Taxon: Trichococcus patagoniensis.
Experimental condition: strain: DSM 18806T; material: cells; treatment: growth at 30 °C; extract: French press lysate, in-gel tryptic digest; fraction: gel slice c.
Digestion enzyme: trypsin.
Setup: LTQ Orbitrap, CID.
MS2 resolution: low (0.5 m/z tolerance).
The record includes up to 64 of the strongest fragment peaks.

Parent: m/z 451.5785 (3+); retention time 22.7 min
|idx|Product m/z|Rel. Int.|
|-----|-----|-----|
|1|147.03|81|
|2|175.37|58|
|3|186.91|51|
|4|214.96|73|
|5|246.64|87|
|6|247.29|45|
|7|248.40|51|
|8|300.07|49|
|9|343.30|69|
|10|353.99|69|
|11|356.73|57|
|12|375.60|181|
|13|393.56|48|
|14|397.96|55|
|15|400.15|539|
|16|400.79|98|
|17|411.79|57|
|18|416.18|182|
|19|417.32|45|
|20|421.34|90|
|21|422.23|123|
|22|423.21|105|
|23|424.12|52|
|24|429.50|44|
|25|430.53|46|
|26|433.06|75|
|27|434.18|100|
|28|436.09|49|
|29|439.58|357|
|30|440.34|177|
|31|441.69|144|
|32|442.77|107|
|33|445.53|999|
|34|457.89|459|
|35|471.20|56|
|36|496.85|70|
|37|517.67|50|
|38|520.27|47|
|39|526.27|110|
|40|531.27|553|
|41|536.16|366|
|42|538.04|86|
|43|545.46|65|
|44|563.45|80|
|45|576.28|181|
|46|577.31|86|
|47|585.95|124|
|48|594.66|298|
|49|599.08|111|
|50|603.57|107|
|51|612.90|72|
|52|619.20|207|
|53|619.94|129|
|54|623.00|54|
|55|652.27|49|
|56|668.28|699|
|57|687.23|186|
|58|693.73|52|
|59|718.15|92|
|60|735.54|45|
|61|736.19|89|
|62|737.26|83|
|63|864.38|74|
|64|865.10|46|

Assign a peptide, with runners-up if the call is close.
1. QYFDSIKQPVK [near certain, 99%]

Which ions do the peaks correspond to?
147.03: y1
343.30: y3
356.73: y6^2+
400.15: y7^2+
422.23: b3-17
441.69: b7^2+
445.53: precursor-18^3+
457.89: y8^2+
471.20: y4
526.27: a4
531.27: y9^2+
536.16: b4-18
612.90: y10^2+
864.38: b7-18

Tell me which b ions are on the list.
b7.